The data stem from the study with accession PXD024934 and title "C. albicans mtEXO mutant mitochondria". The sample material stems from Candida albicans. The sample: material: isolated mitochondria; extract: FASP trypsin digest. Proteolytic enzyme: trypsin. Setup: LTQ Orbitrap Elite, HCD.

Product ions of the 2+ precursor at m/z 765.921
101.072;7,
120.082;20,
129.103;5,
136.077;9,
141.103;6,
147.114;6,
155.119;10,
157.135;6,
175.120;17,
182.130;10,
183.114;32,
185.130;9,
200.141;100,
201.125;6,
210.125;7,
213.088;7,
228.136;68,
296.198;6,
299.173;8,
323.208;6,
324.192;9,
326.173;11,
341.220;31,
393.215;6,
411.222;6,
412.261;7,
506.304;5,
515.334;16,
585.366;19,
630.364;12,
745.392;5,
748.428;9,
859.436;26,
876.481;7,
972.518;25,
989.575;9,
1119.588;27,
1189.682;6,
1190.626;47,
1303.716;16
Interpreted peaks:
- y1, 175.120
- y4, 515.334
- y5, 630.364
- y6, 745.392
- y7, 859.436
- y8, 972.518
- y9, 1119.588
- y10, 1190.626
- y11, 1303.716
- b2, 228.136
- b3, 341.220
- b4, 412.261
- b2-H2O, 210.125
- b3-H2O, 323.208
- b3-NH3, 324.192
- a2, 200.141
- int IA-CO, 157.135
- int IA, 185.130
- immonium F, 120.082
Call: NLIAFLNDDNLIR - confident, 99%
PTMs: none
Theoretical neutral mass: 1529.8202 Da
Intensity explained: 71%
Bonds covered: 9 of 12
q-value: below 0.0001
Protein's organism: Candida albicans
Order taken from the database: N1-L2, N10-I12